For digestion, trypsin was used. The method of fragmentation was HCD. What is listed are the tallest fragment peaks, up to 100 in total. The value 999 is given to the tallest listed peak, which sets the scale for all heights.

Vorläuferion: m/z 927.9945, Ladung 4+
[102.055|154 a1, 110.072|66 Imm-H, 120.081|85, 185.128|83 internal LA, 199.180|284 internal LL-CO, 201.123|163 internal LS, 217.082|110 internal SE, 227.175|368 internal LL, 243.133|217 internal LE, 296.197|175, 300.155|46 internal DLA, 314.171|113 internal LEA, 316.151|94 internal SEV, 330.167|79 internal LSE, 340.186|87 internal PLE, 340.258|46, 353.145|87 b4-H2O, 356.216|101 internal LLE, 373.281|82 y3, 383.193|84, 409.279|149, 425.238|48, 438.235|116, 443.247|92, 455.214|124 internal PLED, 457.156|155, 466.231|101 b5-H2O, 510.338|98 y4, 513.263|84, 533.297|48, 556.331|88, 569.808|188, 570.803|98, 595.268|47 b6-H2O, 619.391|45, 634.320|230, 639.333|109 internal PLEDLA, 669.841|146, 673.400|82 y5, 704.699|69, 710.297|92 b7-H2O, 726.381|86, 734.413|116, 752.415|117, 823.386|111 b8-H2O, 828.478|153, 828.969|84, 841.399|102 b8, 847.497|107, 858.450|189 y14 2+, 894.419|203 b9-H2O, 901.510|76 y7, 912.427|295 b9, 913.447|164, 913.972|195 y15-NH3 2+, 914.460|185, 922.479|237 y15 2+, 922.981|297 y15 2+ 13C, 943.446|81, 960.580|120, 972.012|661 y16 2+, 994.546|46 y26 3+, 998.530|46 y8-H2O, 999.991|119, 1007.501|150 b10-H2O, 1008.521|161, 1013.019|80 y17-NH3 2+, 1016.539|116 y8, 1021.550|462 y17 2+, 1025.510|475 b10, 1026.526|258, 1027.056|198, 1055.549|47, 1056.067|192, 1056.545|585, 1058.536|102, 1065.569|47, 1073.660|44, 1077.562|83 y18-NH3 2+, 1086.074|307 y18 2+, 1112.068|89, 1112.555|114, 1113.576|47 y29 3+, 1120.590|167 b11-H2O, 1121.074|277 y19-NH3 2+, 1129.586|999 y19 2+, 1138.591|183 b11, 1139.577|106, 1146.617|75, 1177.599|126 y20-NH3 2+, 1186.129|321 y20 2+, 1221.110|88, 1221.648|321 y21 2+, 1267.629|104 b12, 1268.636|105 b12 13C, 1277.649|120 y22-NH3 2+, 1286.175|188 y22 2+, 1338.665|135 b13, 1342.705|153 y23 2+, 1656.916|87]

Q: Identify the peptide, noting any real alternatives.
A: EGSPLEDLALLEALSEVVQNTENLKDEVYHILK
Probability: 90%
Also possible: none in contention

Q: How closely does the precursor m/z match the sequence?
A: Since the calculated m/z is 927.9859, the error works out to +9.3 ppm.

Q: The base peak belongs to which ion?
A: m/z 1129.586 is labelled y19 2+, which refers to the last 19 residues (SEVVQNTENLKDEVYHILK), charge 2+.

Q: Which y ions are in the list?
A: y3, y4, y5, y7, y8, y14, y15, y16, y17, y18, y19, y20, y21, y22, y23, y26 and y29.

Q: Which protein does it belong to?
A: Elongator complex protein 1 (ELP1, O95163), residues 1209 to 1241.